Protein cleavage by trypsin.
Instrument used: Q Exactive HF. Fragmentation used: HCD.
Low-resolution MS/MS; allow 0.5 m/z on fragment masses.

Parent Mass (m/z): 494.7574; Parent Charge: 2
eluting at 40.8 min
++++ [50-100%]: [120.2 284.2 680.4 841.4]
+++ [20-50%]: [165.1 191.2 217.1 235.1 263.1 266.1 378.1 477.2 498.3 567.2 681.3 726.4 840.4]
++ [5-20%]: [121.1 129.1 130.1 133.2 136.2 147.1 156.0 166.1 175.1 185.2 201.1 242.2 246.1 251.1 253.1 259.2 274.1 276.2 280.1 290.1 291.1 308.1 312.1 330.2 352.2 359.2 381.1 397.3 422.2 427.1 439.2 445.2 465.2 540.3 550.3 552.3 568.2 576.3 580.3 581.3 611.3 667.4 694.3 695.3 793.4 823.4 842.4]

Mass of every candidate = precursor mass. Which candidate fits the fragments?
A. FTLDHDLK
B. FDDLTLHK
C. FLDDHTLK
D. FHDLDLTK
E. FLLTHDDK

B; FDDLTLHK.

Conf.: 0.99
Peak identities: 284.2 (y(2)), 841.4 (y(7)), 235.1 (a(2)), 726.4 (y(6)), 266.1 (y(2)-18), 378.1 (b(3)), 263.1 (b(2)), 498.3 (y(4)), 611.3 (y(5)), 397.3 (y(3)), 147.1 (y(1)), 129.1 (y(1)-18), 823.4 (y(7)-18)